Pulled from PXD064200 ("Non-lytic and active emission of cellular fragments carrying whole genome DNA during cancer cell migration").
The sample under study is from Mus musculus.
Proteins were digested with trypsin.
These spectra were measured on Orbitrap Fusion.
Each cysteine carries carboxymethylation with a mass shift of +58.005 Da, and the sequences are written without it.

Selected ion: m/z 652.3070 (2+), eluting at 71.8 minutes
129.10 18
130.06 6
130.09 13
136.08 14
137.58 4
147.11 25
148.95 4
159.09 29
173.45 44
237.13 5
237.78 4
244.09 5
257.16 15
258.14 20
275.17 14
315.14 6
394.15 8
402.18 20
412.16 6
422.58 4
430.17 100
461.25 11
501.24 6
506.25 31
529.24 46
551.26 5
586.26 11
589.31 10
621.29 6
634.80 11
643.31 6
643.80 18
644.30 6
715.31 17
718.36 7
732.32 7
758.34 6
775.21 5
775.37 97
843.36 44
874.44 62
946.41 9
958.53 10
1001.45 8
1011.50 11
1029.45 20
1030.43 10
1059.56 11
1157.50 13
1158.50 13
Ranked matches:
1) (fo)-TYHVGEQWQK: 80%
2) T(fo)YHVGEQWQK: 5%
Observed mass: 1302.599 Da
Explained peaks under the best match: 129.10 -> y1-H2O; 130.09 -> y1-NH3; 136.08 -> imm(Y); 147.11 -> y1; 159.09 -> imm(W); 237.13 -> internal-HV; 257.16 -> y2-H2O; 258.14 -> y2-NH3; 275.17 -> y2; 402.18 -> a3; 412.16 -> b3-H2O; 430.17 -> b3; 461.25 -> y3; 506.25 -> y8++; 529.24 -> b4; 586.26 -> b5; 589.31 -> y4; 715.31 -> b6; 718.36 -> y5; 758.34 -> y6-NH3; 775.37 -> y6; 843.36 -> b7; 874.44 -> y7; 1001.45 -> a8; 1011.50 -> y8; 1029.45 -> b8; 1157.50 -> b9; 1158.50 -> b9 iso1